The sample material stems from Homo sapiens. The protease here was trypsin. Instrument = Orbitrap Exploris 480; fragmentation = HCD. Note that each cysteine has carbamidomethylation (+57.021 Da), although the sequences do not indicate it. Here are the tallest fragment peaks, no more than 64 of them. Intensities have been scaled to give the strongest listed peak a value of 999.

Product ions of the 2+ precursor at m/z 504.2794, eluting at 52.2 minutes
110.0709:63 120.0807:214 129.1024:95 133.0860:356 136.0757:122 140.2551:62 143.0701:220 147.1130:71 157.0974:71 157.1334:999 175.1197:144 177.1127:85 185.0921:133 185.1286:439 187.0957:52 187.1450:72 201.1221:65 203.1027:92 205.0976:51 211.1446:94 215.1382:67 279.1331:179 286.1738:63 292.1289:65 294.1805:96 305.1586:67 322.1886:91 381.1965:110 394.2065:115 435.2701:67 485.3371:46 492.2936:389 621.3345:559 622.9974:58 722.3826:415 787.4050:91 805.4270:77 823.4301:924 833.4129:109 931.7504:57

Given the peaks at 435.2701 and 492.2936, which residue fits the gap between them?
Measured gap 57.0235 versus residue mass 57.0215: a match to glycine (G).

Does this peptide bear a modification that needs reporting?
No, none to report.

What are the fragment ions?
{"175.1197": "y(1) +R", "322.1886": "y(2) +F", "435.2701": "y(3) +I", "492.2936": "y(4) +G", "621.3345": "y(5) +E", "722.3826": "y(6) +T", "823.4301": "y(7) +T", "185.1286": "b(2) +AL", "286.1738": "b(3) +T", "305.1586": "y(2)-NH3", "805.4270": "y(7)-H2O", "157.1334": "a(2)", "185.0921": "int(TT-H2O)", "187.1450": "int(LT-CO)", "203.1027": "int(TT)", "215.1382": "int(LT)", "120.0807": "imm. F"}

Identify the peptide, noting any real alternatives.
ALTTEGIFR
Confidence: 0.99
Not ruled out: none

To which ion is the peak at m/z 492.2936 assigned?
The peak at m/z 492.2936 is the ion y(4), which here means the last 4 residues (GIFR), charge 1+.

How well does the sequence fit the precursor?
We calculate m/z 504.2796, so the error is -0.5 ppm.

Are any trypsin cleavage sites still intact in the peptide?
None.

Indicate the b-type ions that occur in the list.
b2 and b3.